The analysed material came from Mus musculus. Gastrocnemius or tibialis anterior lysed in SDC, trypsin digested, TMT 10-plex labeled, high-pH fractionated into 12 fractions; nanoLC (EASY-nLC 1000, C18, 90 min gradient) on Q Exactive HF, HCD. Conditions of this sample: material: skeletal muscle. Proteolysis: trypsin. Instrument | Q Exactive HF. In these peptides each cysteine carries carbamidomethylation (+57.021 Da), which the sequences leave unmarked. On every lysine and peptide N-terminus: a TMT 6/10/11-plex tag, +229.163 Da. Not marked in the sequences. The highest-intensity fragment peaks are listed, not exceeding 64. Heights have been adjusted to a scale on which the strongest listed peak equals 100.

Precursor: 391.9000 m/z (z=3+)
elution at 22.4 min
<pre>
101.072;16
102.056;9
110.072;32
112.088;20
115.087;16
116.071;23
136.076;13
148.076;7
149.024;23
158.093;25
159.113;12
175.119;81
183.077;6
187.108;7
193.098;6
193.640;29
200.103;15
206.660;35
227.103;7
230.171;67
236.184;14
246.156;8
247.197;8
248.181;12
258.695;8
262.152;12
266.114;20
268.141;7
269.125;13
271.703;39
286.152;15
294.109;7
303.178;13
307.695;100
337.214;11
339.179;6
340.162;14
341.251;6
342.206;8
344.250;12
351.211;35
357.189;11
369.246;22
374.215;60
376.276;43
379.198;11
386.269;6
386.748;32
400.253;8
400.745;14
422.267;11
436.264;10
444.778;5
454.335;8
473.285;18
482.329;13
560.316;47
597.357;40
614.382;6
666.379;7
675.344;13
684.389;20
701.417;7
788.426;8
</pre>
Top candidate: RIDSVAQR
Probability correct: 0.90
Also possible: n/a
Chemical formula: C46[13C]4H89N16[15N]O15 | Calculated monoisotopic mass: 1172.6829 Da | Bond coverage: 7 of 7 | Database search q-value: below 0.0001 | Protein match: Isoform 2 of Inhibitor of nuclear factor kappa-B kinase-interacting protein (Ikbip, Q9DBZ1-2) | Protein positions: 235-242 | Species: Mus musculus
Peaks accounted for:
m/z 175.12: y1
m/z 303.18: y2
m/z 374.22: y3
m/z 473.29: y4
m/z 560.32: y5
m/z 675.34: y6
m/z 788.43: y7
m/z 386.27: b1
m/z 193.64: b1++
m/z 614.38: b3
m/z 307.70: b3++
m/z 701.42: b4
m/z 351.21: b4++
m/z 400.75: b5++
m/z 436.26: b6++
m/z 158.09: y1-NH3
m/z 286.15: y2-NH3
m/z 357.19: y3-NH3
m/z 482.33: b2-NH3
m/z 597.36: b3-NH3
m/z 684.39: b4-NH3
m/z 342.21: b4-H2O++
m/z 159.11: SV-CO internal
m/z 187.11: SV internal
m/z 200.10: AQ internal
m/z 101.07: imm Q
m/z 112.09: imm R-NH3
m/z 230.17: intact tag